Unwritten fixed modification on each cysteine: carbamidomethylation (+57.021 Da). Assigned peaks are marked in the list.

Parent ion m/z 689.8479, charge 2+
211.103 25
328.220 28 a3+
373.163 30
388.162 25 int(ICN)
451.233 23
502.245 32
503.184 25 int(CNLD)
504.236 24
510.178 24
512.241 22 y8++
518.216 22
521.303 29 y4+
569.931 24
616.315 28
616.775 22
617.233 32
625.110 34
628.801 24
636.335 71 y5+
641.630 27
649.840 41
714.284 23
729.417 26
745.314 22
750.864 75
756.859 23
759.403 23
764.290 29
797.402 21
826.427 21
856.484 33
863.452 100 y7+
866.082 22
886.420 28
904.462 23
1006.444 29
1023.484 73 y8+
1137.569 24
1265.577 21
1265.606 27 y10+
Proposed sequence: IEICNLDNFLK (confidence 0.99)
PTMs: only the fixed ones
Formula: C61H99N15O19S
Calculated monoisotopic mass: 1377.6962 Da
Bond coverage: 5 of 10
Precursor neutral mass: 1377.681 Da

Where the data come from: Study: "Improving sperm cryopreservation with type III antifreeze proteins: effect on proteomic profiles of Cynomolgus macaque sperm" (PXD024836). Sample conditions: organism: Macaca fascicularis; material: sperm. Digest: trypsin. Instrument: timsTOF Pro.